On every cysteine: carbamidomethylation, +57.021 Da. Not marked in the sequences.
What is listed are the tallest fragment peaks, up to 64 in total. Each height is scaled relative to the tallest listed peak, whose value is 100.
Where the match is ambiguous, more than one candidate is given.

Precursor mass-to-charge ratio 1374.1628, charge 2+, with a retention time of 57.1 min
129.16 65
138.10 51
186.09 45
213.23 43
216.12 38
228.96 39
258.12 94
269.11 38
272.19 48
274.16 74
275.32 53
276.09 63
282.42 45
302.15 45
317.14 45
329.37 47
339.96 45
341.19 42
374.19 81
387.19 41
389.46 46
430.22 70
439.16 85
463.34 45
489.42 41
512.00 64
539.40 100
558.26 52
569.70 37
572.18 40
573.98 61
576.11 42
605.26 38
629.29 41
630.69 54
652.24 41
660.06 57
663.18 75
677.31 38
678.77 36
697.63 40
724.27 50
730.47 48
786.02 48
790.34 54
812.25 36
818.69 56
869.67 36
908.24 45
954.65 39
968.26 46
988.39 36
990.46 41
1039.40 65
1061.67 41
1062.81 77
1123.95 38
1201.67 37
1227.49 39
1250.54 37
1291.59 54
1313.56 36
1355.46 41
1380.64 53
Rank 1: KFTSQLLDQGTSQCYDVLSSDVQK - 90%
Modified residues: only the fixed ones
Error: -0.3 ppm
Share of listed intensity explained: 14%
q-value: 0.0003
Protein match: Dihydroxyacetone phosphate acyltransferase (GNPAT, O15228)
Protein's organism: Homo sapiens
Precursor neutral mass: 2746.311 Da
Residues the ladder does not order: K1-F2, T3-Q9, G10-Q13, C14-Y15, D16-L18, V22-K24
Fragment assignments: y3 at 374.19, y4 at 489.42, y5 at 576.11, y6 at 663.18, y9 at 990.46, y11 at 1313.56, b2 at 276.09, b9 at 1061.67, b11-H2O at 1201.67

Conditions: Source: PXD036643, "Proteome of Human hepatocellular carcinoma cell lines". The origin of the sample is Homo sapiens. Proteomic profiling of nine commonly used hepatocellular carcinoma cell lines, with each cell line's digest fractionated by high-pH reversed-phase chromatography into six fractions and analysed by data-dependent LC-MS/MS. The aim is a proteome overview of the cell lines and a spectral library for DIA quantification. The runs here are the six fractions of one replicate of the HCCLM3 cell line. Experimental condition: run type: fraction series; strain: HCCLM3; material: cultured cells; health: hepatocellular carcinoma; medium: DMEM with 10% fetal bovine serum; extract: whole-cell lysate tryptic peptides, high-pH reversed-phase fractionated; fraction: 4. Digest: trypsin. How were the spectra acquired? On Q Exactive HF, using HCD. Expect fragment mass errors of up to 0.5 m/z.